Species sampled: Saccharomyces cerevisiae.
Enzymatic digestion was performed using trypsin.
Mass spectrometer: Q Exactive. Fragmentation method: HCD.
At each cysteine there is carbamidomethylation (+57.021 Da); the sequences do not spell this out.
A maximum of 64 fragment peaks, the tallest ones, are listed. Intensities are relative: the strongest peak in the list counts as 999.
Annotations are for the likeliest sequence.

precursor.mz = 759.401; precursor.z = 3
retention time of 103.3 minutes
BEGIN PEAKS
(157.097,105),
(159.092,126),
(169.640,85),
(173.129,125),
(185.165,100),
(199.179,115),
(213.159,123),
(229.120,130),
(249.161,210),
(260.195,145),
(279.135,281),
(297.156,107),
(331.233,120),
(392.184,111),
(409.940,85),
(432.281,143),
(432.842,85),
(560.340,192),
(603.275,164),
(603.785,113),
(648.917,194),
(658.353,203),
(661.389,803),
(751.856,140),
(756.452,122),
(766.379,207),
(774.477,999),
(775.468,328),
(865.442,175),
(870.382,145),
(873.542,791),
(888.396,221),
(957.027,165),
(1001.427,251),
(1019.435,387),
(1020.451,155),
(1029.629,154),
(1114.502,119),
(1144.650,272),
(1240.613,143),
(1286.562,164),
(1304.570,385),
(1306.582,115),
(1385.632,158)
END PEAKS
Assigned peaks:
* 260.195 = y2+
* 331.233 = y3+
* 432.281 = y4+
* 560.340 = y5+
* 661.389 = y6+
* 774.477 = y7+
* 873.542 = y8+
* 1029.629 = y10+
* 1144.650 = y11+
* 157.097 = b2+
* 888.396 = b9+
* 1019.435 = b10+
* 1304.570 = b13+
* 297.156 = b4-H2O+
* 870.382 = b9-H2O+
* 1001.427 = b10-H2O+
* 1114.502 = b11-H2O+
* 1286.562 = b13-H2O+
* 1385.632 = b14-H2O+
* 185.165 = internal VL-CO
* 213.159 = internal VL
* 229.120 = internal ID
Match: VGGTIDDTEMIDGVVLTQTAIK - 90%
Molecular formula: C97H166N24O36S; Calculated mass: 2275.1617 Da; Intensity explained: 64%; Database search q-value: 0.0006; Organism: Saccharomyces cerevisiae; Measured neutral mass: 2275.181 Da